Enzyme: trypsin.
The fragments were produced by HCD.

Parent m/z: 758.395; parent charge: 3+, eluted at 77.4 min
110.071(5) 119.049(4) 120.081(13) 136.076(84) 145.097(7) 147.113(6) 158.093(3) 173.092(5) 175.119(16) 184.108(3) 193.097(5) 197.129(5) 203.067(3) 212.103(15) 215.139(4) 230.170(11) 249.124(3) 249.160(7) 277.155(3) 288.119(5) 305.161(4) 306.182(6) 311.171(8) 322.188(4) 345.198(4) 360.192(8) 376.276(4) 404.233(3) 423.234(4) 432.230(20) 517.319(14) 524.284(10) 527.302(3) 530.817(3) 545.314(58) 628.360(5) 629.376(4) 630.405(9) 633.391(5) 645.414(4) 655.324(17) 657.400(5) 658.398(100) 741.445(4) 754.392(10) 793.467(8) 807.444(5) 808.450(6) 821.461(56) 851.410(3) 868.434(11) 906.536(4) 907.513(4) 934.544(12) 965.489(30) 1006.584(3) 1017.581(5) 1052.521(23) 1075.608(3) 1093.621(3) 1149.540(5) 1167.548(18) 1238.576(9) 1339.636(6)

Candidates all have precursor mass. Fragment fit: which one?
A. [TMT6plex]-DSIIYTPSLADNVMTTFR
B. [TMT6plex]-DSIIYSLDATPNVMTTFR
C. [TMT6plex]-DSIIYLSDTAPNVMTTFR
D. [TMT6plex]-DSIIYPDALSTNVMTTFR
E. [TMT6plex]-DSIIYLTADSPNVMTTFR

E = [TMT6plex]-DSIIYLTADSPNVMTTFR.

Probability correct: 0.99
What each peak is: 658.40 (b4); 136.08 (immonium Y); 545.31 (b3); 821.46 (b5); 965.49 (y8); 1052.52 (y9); 432.23 (b2); 1167.55 (y10); 655.32 (y5); 175.12 (y1); 212.10 (internal PN); 517.32 (a3); 120.08 (immonium F); 934.54 (b6); 230.17 (whole tag); 868.43 (y7); 524.28 (y4); 754.39 (y6); 630.41 (a4); 1238.58 (y11); 311.17 (internal PNV); 793.47 (a5); 249.16 (internal IY-CO); 145.10 (internal TA-CO); 1339.64 (y12); 1017.58 (b7-H2O); 173.09 (internal TA); 288.12 (internal TAD); 197.13 (internal LT-H2O); 1149.54 (y10-H2O); 345.20 (b1); 215.14 (internal LT); 322.19 (y2); 423.23 (y3); 305.16 (y2-NH3); 184.11 (internal PN-CO); 158.09 (y1-NH3); 277.16 (internal IY); 527.30 (b3-H2O); 404.23 (a2); 249.12 (internal TF); 203.07 (internal DS); 851.41 (y7-NH3)